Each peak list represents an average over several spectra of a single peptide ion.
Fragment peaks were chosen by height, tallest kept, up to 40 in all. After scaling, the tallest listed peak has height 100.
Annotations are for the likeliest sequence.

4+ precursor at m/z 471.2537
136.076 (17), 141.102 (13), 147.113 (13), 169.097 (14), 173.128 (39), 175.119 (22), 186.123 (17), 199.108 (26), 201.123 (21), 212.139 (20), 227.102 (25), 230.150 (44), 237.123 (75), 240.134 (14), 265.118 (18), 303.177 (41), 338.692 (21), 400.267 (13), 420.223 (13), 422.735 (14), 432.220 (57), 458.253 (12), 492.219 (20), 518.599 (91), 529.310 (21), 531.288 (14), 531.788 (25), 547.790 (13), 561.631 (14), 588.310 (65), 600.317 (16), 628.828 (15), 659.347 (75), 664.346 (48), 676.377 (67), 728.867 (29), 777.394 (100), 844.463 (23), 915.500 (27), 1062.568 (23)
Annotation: 588.310 y6; 844.463 y9; 422.735 y9^2; 915.500 y10; 458.253 y10^2; 1062.568 y11; 531.788 y11^2; 600.317 y12^2; 628.828 y13^2; 664.346 y14^2; 728.867 y15^2; 777.394 y16^2; 518.599 y16^3; 201.123 b2; 173.128 a2; 199.108 internal PE-CO; 212.139 internal TK-H2O; 227.102 internal PE; 230.150 internal TK; 492.219 internal PEAGH
Best hit: VTKPEAGHFAKAGVEAGRG, 0.98
PTMs: none | Molecular formula: C82H132N26O25 | Explained intensity: 55% | Backbone bonds with an ion: 10 of 18 | Taxon: Escherichia coli | Order not fixed by the main ion series: V1-T2, K11-G13, V14-G19

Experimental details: The sample analysed here came from Escherichia coli. Tandem mass spectra were obtained by HCD.